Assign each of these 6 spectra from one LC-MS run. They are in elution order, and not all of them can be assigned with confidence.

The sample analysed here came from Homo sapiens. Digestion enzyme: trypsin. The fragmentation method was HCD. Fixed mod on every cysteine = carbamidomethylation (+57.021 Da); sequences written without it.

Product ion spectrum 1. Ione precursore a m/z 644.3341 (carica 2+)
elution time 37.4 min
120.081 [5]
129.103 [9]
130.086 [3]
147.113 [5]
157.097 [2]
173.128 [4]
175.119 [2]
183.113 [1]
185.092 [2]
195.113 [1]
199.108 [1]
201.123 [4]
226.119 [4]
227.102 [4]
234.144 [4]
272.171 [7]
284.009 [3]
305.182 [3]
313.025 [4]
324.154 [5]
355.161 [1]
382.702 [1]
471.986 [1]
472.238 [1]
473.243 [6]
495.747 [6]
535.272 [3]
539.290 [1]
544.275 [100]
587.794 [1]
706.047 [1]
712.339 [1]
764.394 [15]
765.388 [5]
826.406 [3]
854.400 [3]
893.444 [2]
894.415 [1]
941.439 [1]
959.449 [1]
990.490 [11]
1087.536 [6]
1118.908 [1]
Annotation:
120.081,imm F
129.103,y1-H2O
130.086,y1-NH3
147.113,y1
157.097,internal-SP-CO
173.128,a2
183.113,b2-H2O
185.092,internal-SP
195.113,internal-PP
199.108,internal-PE-CO
201.123,b2
226.119,internal-PQ
227.102,internal-PE
234.144,y2
305.182,y3
324.154,internal-PPE
355.161,internal-EPQ
382.702,y7 2+
495.747,y9 2+
535.272,y10-H2O 2+
539.290,y5
544.275,y10 2+
587.794,y11 2+
764.394,y7
893.444,y8
990.490,y9
1087.536,y10
Call: ISPPEPQSFASK - 0.99
Error: +2.3 ppm
Bonds covered: 9 of 11
Protein match: MAX gene-associated protein (MGA, Q8IWI9)
Organism: Homo sapiens

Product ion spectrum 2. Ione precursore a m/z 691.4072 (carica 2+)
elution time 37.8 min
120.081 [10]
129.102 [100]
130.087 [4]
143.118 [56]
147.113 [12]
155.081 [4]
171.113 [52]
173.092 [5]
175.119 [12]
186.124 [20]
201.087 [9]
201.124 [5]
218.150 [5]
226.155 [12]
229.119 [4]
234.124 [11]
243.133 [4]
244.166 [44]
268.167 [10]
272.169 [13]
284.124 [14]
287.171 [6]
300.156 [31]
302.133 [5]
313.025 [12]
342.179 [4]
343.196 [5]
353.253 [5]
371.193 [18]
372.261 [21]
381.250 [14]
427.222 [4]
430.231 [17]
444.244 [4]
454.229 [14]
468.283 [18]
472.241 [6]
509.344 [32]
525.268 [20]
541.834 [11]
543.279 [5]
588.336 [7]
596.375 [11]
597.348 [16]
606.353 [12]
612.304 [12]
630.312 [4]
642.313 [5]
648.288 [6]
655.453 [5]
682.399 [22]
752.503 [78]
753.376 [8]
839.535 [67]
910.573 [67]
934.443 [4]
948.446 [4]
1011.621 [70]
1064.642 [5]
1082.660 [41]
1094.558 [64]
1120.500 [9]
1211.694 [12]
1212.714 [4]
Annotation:
129.102,y1-H2O
130.087,y1-NH3
143.118,a2
147.113,y1
155.081,internal-PG
171.113,b2
173.092,internal-AT
201.087,internal-EA
226.155,y2-H2O
243.133,internal-LE
244.166,y2
268.167,internal-PGL
284.124,internal-EAT-H2O
300.156,b3
302.133,internal-EAT
343.196,a4
371.193,b4
372.261,y3
381.250,internal-PGLL
444.244,a5
454.229,b5-H2O
472.241,b5
509.344,internal-PGLLK
525.268,b6-H2O
541.834,y11 2+
543.279,b6
597.348,y12-H2O 2+
606.353,y12 2+
612.304,b7-H2O
630.312,b7
655.453,y6
682.399,prec-H2O 2+
752.503,y7
839.535,y8
910.573,y9
1011.621,y10
1064.642,y11-H2O
1082.660,y11
1211.694,y12
Call: GLEATASPGLLKPK - 0.99
Error: +1.6 ppm
Bonds covered: 10 of 13
Protein match: Sal-like protein 2 (SALL2, Q9Y467)
Organism: Homo sapiens

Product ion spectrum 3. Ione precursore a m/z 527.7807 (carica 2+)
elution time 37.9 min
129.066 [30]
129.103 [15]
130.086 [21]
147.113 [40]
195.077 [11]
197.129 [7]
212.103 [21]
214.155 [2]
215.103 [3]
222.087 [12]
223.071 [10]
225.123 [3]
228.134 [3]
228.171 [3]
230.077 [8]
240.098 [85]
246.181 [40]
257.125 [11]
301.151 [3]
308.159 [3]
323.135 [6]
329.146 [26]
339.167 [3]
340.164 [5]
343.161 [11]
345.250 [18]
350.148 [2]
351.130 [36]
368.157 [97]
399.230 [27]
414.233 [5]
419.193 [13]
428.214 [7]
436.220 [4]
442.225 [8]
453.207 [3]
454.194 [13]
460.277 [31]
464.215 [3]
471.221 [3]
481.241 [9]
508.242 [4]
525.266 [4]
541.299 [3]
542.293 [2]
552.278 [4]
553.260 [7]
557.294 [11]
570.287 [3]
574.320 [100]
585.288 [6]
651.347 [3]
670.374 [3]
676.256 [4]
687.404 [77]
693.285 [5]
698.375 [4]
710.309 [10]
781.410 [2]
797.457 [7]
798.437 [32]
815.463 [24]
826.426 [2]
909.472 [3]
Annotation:
129.103,y1-H2O
130.086,y1-NH3
147.113,y1
212.103,a2
215.103,internal-DV
222.087,b2-H2O
223.071,b2-NH3
228.134,internal-LN
228.171,y2-H2O
230.077,internal-ND
240.098,b2
246.181,y2
257.125,internal-QQ
329.146,internal-NDV
340.164,a3
343.161,internal-LND
345.250,y3
350.148,b3-H2O
351.130,b3-NH3
368.157,b3
399.230,y7-H2O 2+
428.214,internal-NDVV
460.277,y4
464.215,b4-NH3
471.221,internal-QLND
481.241,b4
557.294,y5-NH3
574.320,y5
670.374,y6-NH3
687.404,y6
693.285,b6-NH3
710.309,b6
797.457,y7-H2O
798.437,y7-NH3
815.463,y7
Call: (-17.03)-QQQLNDVVK - 0.99
Error: +1.3 ppm
Bonds covered: 7 of 8
Protein match: Coilin (COIL, P38432)
Organism: Homo sapiens

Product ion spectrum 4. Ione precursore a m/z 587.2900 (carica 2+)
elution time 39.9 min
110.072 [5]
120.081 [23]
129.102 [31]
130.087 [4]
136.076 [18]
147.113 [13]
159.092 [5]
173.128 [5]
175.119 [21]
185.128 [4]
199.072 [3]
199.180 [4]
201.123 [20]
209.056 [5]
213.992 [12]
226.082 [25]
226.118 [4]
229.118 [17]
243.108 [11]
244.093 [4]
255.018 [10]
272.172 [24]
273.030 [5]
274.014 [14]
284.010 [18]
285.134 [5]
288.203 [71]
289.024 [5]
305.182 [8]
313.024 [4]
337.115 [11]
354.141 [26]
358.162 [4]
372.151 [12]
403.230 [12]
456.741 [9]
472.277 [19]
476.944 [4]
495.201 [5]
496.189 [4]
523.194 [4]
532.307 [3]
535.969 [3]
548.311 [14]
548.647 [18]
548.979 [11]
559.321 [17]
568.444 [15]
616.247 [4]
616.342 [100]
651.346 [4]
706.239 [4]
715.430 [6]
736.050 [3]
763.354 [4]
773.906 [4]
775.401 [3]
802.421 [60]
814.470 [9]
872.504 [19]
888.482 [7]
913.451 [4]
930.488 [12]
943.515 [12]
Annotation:
159.092,imm W
175.119,y1
201.123,internal-DI-CO
226.082,b2-H2O
229.118,internal-DI
243.108,internal-NQ
244.093,b2
288.203,y2
354.141,b3-H2O
372.151,b3
403.230,y3
456.741,y8-H2O 2+
559.321,y5
616.342,y6
802.421,y7
913.451,y8-NH3
930.488,y8
Call: ENQWGGVDIR - 0.99
Error: +6.8 ppm
Bonds covered: 7 of 9
Protein match: F-box only protein 10 (FBXO10, Q9UK96)
Organism: Homo sapiens

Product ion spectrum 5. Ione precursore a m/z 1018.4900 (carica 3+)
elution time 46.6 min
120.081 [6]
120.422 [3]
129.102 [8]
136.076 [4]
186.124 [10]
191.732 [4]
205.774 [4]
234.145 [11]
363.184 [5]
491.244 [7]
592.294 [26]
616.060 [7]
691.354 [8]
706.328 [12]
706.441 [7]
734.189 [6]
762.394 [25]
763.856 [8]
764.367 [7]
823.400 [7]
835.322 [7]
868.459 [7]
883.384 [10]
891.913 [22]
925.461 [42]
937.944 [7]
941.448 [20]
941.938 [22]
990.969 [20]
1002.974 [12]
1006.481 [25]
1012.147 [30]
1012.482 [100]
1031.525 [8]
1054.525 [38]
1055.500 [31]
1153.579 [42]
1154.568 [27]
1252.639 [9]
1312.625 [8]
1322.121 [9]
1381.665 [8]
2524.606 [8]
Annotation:
120.081,imm F
129.102,y1-H2O
136.076,imm Y
186.124,internal-GK
234.145,y2
363.184,y3
491.244,y4
592.294,y5
691.354,y6
706.328,b12-H2O 2+
762.394,y7
763.856,b13-H2O 2+
868.459,b8-H2O
925.461,y8
941.938,b17-H2O 2+
1002.974,y18 2+
1012.482,prec-H2O 3+
1031.525,b9-H2O
1054.525,y9
1153.579,y10
1252.639,y11
1312.625,y23-H2O 2+
1381.665,y12
Call: EPGKFDLVYHNEN(+0.98)GAEVVEYAVTQESK - 0.50 or EPGKFDLVYHNENGAEVVEYAVTQESK as its M+1 isotope - 0.25 or EPGKFDLVYHN(+0.98)ENGAEVVEYAVTQESK - 0.10
Protein match: Coilin (COIL, P38432)
Organism: Homo sapiens

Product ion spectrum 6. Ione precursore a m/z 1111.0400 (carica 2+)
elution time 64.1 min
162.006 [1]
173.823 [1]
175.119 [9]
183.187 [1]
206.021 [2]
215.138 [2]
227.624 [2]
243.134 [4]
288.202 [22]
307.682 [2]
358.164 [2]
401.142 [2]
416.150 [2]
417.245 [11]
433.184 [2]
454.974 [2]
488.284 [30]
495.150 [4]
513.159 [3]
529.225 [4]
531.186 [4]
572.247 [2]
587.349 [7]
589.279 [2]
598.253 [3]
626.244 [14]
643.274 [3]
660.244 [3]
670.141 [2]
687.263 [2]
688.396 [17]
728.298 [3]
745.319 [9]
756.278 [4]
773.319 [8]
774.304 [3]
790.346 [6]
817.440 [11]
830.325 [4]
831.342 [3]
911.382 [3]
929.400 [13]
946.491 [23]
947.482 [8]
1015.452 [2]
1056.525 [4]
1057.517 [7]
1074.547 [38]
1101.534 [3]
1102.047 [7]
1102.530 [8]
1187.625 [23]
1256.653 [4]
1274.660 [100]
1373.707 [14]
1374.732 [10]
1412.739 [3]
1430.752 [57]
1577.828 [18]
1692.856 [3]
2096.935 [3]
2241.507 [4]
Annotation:
175.119,y1
215.138,a2
243.134,b2
288.202,y2
358.164,b3
401.142,internal-DGNN
417.245,y3
433.184,internal-GNNF
488.284,y4
529.225,b5
587.349,y5
626.244,b6-NH3
643.274,b6
688.396,y6
773.319,b7-NH3
790.346,b7
817.440,y7
830.325,b8-NH3
929.400,b9-NH3
946.491,y8
1015.452,b10-H2O
1056.525,y9-H2O
1057.517,y9-NH3
1074.547,y9
1101.534,prec-H2O 2+
1102.047,prec-NH3 2+
1187.625,y10
1256.653,y11-H2O
1274.660,y11
1373.707,y12
1412.739,y13-H2O
1430.752,y13
1577.828,y14
Call: IEDGNNFGVSIQEETVAELR as its M+1 isotope - 0.90
Bonds covered: 17 of 19
Protein match: Proteasome activator complex subunit 3 (PSME3, P61289)
Organism: Homo sapiens